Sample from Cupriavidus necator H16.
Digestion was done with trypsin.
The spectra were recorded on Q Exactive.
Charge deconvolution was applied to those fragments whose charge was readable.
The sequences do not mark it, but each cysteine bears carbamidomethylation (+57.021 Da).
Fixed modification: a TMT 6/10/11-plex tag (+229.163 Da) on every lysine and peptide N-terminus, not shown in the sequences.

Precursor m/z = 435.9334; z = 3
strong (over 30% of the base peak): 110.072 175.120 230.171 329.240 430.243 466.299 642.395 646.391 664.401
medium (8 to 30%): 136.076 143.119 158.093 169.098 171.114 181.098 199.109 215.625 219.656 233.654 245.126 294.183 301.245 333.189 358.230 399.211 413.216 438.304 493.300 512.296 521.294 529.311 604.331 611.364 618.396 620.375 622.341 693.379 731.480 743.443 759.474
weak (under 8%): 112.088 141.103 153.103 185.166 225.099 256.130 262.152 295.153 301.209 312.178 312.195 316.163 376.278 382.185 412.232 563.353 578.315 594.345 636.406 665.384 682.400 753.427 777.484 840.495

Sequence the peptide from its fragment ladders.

The precursor sits at m/z 435.9334 with charge 3+, so the neutral mass is 1304.778 Da.

y ions in order from the C-terminus, measured from water plus a proton (19.018):
y1 175.120: +156.102 = R
y2 262.152: +87.032 = S
y3 333.189: +71.037 = A
y4 430.243: +97.054 = P
y5 529.311: +99.068 = V
y6 642.395: +113.084 = L/I
y7 743.443: +101.048 = T
y8 840.495: +97.052 = P
MH+ exceeds the last y ion by 465.29, corresponding to a gap, perhaps H + V, after taking off the terminal +229.16

b-ion series, N-terminus onward, starting at 1.007 (a proton):
b1 329.240: +328.233 = V with the terminal +229.16
b2 466.299: +137.059 = H
b3 563.353: +97.054 = P
b4 664.401: +101.048 = T
b5 777.484: +113.083 = L/I

We match the spectrum to VHPTLVPASR, calculated mass 1304.777 Da. Note that the steps do not separate L from I.

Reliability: 0.99
Fragment assignments: 110.072: imm H | 112.088: imm R-NH3 | 141.103: PA-CO internal | 158.093: y1-NH3 | 169.098: PA internal | 171.114: PT-CO internal | 175.120: y1 | 181.098: PT-H2O internal | 199.109: PT internal | 215.625: y4++ | 230.171: cleaved tag | 233.654: b2++ | 245.126: y2-NH3 | 256.130: PAS internal | 262.152: y2 | 294.183: PTL-H2O internal | 301.245: a1 | 312.195: PTL internal | 316.163: y3-NH3 | 329.240: b1 | 333.189: y3 | 412.232: y4-H2O | 413.216: y4-NH3 | 430.243: y4 | 438.304: a2 | 466.299: b2 | 529.311: y5 | 563.353: b3 | 636.406: a4 | 642.395: y6 | 646.391: b4-H2O | 664.401: b4 | 743.443: y7 | 759.474: b5-H2O | 777.484: b5 | 840.495: y8